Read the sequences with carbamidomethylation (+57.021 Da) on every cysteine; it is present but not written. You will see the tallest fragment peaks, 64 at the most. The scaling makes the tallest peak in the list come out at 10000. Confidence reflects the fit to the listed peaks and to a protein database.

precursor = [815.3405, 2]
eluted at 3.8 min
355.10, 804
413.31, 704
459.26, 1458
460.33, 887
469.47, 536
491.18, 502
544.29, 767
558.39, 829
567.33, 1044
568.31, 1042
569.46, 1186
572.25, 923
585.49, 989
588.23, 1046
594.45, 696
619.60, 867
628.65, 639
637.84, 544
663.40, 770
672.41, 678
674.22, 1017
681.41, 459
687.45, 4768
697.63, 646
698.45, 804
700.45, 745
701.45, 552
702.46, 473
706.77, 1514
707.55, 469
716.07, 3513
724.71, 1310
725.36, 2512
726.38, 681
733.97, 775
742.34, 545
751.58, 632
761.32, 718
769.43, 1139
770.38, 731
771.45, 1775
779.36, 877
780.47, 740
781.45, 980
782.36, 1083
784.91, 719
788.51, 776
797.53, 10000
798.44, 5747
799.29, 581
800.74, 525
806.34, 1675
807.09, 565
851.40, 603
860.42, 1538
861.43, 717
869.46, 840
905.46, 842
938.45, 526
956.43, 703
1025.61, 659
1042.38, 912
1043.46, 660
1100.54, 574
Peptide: SRSEQHGSSSGSSSSY, very strong, 99%
Modified residues: none | Elemental formula: C62H96N22O30 | Calculated mass: 1628.6663 Da | Mass error: +0.1 ppm | Matched intensity: 19% | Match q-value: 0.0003 | From protein: Hornerin (HRNR, Q86YZ3) | Location: 968-983 | Protein's organism: Homo sapiens | Precursor neutral mass: 1628.666 Da | Cleavage: one end was not made by the enzyme | Order not fixed by the main ion series: S1-Q5, S12-Y16
Interpreted peaks:
674.22 → y7+
761.32 → y8+
905.46 → y10+
1042.38 → y11+
588.23 → b5+
725.36 → b6+
782.36 → b7+
869.46 → b8+
956.43 → b9+
1043.46 → b10+
1100.54 → b11+
851.40 → b8-H2O+
938.45 → b9-H2O+
806.34 → prec-H2O++
726.38 → b6+ 13C

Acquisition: Biological source: Homo sapiens. The proteins were cleaved with chymotrypsin. Which fragmentation method? CID. Fragments were measured at unit resolution, so match them within 0.5 m/z.